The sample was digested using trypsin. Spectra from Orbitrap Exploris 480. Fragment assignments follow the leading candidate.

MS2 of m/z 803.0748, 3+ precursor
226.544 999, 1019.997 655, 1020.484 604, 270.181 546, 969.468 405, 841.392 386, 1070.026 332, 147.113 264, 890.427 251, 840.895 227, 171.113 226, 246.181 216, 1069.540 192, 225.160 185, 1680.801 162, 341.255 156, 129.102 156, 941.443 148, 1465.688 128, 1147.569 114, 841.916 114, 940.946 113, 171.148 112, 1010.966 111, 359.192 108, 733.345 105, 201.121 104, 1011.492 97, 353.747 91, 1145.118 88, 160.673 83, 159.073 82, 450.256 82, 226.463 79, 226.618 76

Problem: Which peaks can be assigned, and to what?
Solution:
129.102: y1-H2O
147.113: y1
171.113: b2
201.121: internal VT
246.181: y2
270.181: b3
359.192: internal VTGT
733.345: y13(2+)
840.895: y15(2+)
841.392: y15(2+) iso1
890.427: y16(2+)
940.946: y17(2+)
941.443: y17(2+) iso1
969.468: y18(2+)
1010.966: y19-H2O(2+)
1011.492: y19-NH3(2+)
1019.997: y19(2+)
1069.540: y20(2+)
1147.569: y22(2+)
1465.688: y13
1680.801: y15

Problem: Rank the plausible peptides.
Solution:
* IGVVTGTVSQGEDEYRGAENVVK	confident

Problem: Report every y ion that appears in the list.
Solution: y1, y2, y13, y15, y16, y17, y18, y19, y20 and y22.